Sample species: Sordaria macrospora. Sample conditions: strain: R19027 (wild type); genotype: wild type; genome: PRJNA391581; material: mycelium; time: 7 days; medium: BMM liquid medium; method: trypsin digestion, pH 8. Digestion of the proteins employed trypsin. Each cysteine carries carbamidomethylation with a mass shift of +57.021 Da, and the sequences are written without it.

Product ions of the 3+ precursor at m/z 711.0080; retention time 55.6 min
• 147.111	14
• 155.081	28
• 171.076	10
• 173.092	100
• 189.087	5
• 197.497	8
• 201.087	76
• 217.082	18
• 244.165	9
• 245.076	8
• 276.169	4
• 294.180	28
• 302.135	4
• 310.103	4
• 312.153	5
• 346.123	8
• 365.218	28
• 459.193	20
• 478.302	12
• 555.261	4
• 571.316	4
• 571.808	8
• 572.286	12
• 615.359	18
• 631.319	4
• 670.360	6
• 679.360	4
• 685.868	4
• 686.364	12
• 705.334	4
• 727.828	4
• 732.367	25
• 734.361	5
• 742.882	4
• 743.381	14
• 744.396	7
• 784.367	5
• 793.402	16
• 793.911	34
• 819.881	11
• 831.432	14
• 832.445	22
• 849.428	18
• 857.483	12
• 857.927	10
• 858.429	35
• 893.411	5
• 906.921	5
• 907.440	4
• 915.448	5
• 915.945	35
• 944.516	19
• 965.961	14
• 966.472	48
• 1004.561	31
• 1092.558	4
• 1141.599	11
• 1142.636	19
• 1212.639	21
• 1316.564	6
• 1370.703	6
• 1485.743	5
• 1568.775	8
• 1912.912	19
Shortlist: {"AETDETNGTAHFLEHLAFK": "99%"}
Calculated mass: 2130.0018 Da
Matched intensity: 52%
Cleavages seen: 16 of 18
From protein: mitochondrial processing peptidase (SMACR_05811, A0A8S8ZMY7)
Observed mass: 2130.002 Da
Order taken from the database: A1-E2, G8-T9
Explained peaks:
mz,ion
147.111,y1
294.180,y2
365.218,y3
478.302,y4
615.359,y5
744.396,y6
857.483,y7
1004.561,y8
1141.599,y9
571.316,y9^2+
1212.639,y10
1370.703,y12
685.868,y12^2+
742.882,y13^2+
793.402,y14^2+
857.927,y15^2+
915.448,y16^2+
965.961,y17^2+
201.087,b2
302.135,b3
276.169,y2-18
734.361,y13-17^2+
1568.775,y14-17
849.428,y15-17^2+
906.921,y16-17^2+
1912.912,y17-18
173.092,a2
705.334,precursor-17^3+
245.076,internal DE
346.123,internal ETD
Likely interfering peptide: ESLM(+15.99)LVTCLNPK, 2+, precursor 710.87. Ions: b2 217.082, y2 244.165, y5 631.319, y6 732.367, y7 831.432, y8 944.516